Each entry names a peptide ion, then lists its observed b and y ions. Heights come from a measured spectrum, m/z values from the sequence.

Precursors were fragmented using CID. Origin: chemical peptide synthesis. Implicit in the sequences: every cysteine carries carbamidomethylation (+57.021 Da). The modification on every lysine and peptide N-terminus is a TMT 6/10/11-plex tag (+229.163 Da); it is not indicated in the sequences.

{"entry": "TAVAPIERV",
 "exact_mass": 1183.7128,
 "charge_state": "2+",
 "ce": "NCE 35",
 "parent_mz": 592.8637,
 "mz_array": [274.187, 331.218, 402.255, 501.323, 534.324, 572.361, 613.367, 684.404, 782.497, 783.472, 854.509, 911.540],
 "intensity_array": [19, 19, 25, 44, 100, 81, 19, 31, 31, 31, 44, 38],
 "ann": ["y2", "b1", "b2", "b3", "b8^2+", "b4", "y5", "y6", "b6", "y7", "y8", "b7"]}

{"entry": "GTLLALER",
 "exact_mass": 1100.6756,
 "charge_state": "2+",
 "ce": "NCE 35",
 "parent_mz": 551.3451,
 "mz_array": [175.119, 287.192, 304.162, 388.239, 417.246, 488.283, 501.323, 601.367, 614.407, 685.445, 714.451, 798.529, 815.499, 927.571],
 "intensity_array": [31, 12, 3, 9, 4, 10, 23, 11, 50, 100, 13, 59, 9, 81],
 "ann": ["y1", "b1", "y2", "b2", "y3", "y4", "b3", "y5", "b4", "b5", "y6", "b6", "y7", "b7"]}

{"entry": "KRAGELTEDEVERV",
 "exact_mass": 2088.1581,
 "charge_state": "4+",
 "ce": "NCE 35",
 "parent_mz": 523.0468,
 "mz_array": [248.515, 251.653, 274.187, 334.215, 372.268, 373.688, 403.230, 405.592, 407.787, 436.298, 448.606, 486.949, 488.733, 500.819, 502.298, 529.963, 557.361, 562.986, 606.000, 607.885, 631.341, 658.034, 672.406, 673.825, 729.919, 746.368, 794.441, 843.975, 875.411],
 "intensity_array": [1, 1, 5, 14, 4, 1, 20, 21, 1, 2, 52, 100, 3, 9, 32, 14, 11, 9, 5, 14, 13, 7, 19, 5, 22, 19, 19, 3, 5],
 "ann": ["b2^3+", "y4^2+", "y2", "b5^3+", "b2^2+", "y6^2+", "y3", "b7^3+", "b3^2+", "b4^2+", "b8^3+", "b9^3+", "y8^2+", "b5^2+", "y4", "b10^3+", "b6^2+", "b11^3+", "b12^3+", "b7^2+", "y5", "b13^3+", "b8^2+", "y12^2+", "b9^2+", "y6", "b10^2+", "b11^2+", "y7"]}

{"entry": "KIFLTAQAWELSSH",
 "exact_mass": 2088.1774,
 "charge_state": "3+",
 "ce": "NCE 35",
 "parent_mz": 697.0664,
 "mz_array": [243.109, 294.218, 330.141, 350.760, 424.294, 443.225, 480.836, 531.360, 566.878, 572.267, 587.428, 621.809, 630.908, 666.426, 700.512, 758.347, 759.466, 823.987, 829.384, 847.581, 880.529, 924.045, 957.442, 960.665, 967.561, 1028.480, 1061.712, 1129.527, 1132.749, 1242.611, 1260.808, 1331.845],
 "intensity_array": [3, 2, 3, 1, 6, 7, 20, 9, 8, 2, 3, 100, 36, 55, 1, 5, 22, 43, 5, 2, 26, 18, 3, 2, 13, 2, 1, 1, 1, 1, 2, 2],
 "ann": ["y2", "b1^2+", "y3", "b2^2+", "b3^2+", "y4", "b4^2+", "b5^2+", "b6^2+", "y5", "b1", "y11^2+", "b7^2+", "b8^2+", "b2", "y6", "b9^2+", "b10^2+", "y7", "b3", "b11^2+", "b12^2+", "y8", "b4", "b13^2+", "y9", "b5", "y10", "b6", "y11", "b7", "b8"]}

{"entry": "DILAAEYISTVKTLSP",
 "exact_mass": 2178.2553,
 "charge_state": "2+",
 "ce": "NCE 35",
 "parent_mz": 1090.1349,
 "mz_array": [345.197, 458.281, 571.365, 642.402, 713.440, 774.492, 842.482, 873.561, 882.021, 932.545, 974.608, 989.087, 1005.545, 1032.603, 1061.640, 1118.630, 1174.724, 1205.661, 1337.788, 1466.830, 1537.867, 1608.905, 1721.989],
 "intensity_array": [4, 4, 7, 8, 7, 5, 11, 2, 19, 12, 6, 30, 10, 100, 7, 7, 4, 3, 5, 3, 3, 3, 1],
 "ann": ["b1", "b2", "b3", "b4", "b5", "y5", "b6", "y6", "b12^2+", "b13^2+", "y7", "b14^2+", "b7", "b15^2+", "y8", "b8", "y9", "b9", "y10", "y11", "y12", "y13", "y14"]}

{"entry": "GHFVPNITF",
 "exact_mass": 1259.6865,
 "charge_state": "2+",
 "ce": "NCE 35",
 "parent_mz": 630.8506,
 "mz_array": [267.134, 335.697, 380.218, 424.251, 441.245, 497.787, 548.311, 571.319, 591.314, 670.387, 690.382, 767.440, 837.451, 881.483, 994.567],
 "intensity_array": [4, 2, 1, 3, 24, 37, 62, 8, 61, 100, 3, 1, 1, 3, 6],
 "ann": ["y2", "b4^2+", "y3", "b2", "b6^2+", "b7^2+", "b8^2+", "b3", "y5", "b4", "y6", "b5", "y7", "b6", "b7"]}

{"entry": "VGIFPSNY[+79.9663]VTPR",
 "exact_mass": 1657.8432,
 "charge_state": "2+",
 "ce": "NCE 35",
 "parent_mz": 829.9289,
 "mz_array": [272.172, 329.239, 373.219, 386.260, 472.288, 499.344, 507.226, 646.413, 715.317, 743.465, 916.392, 944.540, 1013.445, 1160.514, 1187.570, 1273.598, 1286.638, 1330.619, 1387.686, 1484.739],
 "intensity_array": [8, 15, 4, 28, 3, 55, 1, 79, 3, 2, 19, 5, 100, 40, 4, 6, 10, 34, 10, 3],
 "ann": ["y2", "b1", "y3", "b2", "y4", "b3", "y8^2+", "b4", "y5", "b5", "y7", "b7", "y8", "y9", "b8", "y10", "b9", "y11", "b10", "b11"]}

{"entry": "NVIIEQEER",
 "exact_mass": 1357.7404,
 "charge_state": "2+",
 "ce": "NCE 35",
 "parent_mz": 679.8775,
 "mz_array": [304.162, 344.213, 345.656, 433.204, 443.282, 508.275, 556.366, 561.263, 669.450, 690.305, 798.492, 803.389, 916.473, 926.551, 1015.542, 1055.593, 1184.636],
 "intensity_array": [76, 56, 8, 3, 68, 1, 91, 63, 46, 17, 98, 47, 76, 35, 40, 100, 43],
 "ann": ["y2", "b1", "y5^2+", "y3", "b2", "y8^2+", "b3", "y4", "b4", "y5", "b5", "y6", "y7", "b6", "y8", "b7", "b8"]}

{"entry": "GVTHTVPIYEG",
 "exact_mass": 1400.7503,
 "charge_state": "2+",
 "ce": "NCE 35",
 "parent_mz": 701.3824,
 "mz_array": [363.211, 368.145, 412.745, 461.271, 487.308, 508.756, 517.813, 578.282, 599.345, 624.367, 663.866, 677.350, 725.414, 824.483, 1034.620],
 "intensity_array": [3, 7, 6, 3, 2, 4, 18, 60, 17, 5, 22, 3, 11, 100, 4],
 "ann": ["b5^2+", "y3", "b6^2+", "b7^2+", "b3", "y9^2+", "b8^2+", "y5", "b9^2+", "b4", "b10^2+", "y6", "b5", "b6", "b8"]}